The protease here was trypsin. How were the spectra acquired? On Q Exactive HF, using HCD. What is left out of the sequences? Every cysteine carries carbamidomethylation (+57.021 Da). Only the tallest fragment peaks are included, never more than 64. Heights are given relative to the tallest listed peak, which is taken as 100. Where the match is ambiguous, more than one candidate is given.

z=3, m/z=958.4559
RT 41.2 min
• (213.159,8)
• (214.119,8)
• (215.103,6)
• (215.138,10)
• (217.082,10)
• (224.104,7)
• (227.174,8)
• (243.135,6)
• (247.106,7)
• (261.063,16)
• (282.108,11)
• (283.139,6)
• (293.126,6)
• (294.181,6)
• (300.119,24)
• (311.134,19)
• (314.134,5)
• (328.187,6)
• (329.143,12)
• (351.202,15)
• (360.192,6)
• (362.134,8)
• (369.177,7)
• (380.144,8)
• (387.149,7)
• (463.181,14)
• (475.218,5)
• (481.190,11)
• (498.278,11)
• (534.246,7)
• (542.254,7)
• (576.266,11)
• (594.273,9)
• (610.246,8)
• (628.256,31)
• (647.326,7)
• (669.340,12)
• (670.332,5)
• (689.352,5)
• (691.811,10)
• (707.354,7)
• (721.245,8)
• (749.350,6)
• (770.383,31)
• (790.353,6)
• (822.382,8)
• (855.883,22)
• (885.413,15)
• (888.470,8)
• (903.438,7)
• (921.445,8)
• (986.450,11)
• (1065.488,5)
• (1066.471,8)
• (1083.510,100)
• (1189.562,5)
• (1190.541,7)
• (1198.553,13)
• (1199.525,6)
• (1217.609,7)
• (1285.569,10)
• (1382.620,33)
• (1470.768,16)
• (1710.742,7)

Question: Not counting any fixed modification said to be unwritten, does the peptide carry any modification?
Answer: None.

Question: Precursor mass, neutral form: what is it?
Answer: With 1.00728 as the proton mass, (m/z − 1.00728) × 3 = 2872.346 Da.

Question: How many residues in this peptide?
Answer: 27 residues in total.

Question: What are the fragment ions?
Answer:
- int(VL), 213.16
- int(DV), 215.10
- int(TL), 215.14
- b2, 217.08
- int(LL), 227.17
- int(LE), 243.14
- int(PSD-H2O), 282.11
- y2, 294.18
- int(PSD), 300.12
- int(DPT), 314.13
- int(LDV), 328.19
- int(PGSS), 329.14
- y3, 351.20
- b3-H2O, 362.13
- b3, 380.14
- int(SPSD), 387.15
- b4-H2O, 463.18
- b4, 481.19
- y4, 498.28
- y10++, 542.25
- b5-H2O, 576.27
- b5, 594.27
- y6, 669.34
- b6-H2O, 689.35
- y13++, 691.81
- b6, 707.35
- y7, 770.38
- b7, 822.38
- y17++, 855.88
- y8, 885.41
- b8-H2O, 903.44
- b8, 921.45
- y9, 986.45
- y10-H2O, 1065.49
- y10-NH3, 1066.47
- y10, 1083.51
- y11, 1198.55
- y12, 1285.57
- y13, 1382.62
- y17, 1710.74

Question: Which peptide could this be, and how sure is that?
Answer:
1. TDYTLLDVLEPGSSPSDPTDTGNFGFK - 99%

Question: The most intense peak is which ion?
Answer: The peak at m/z 1083.510 is y10: the last 10 residues (PTDTGNFGFK), charge 1+.

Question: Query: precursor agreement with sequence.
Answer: The computed m/z is 958.4503; the error is therefore +5.8 ppm.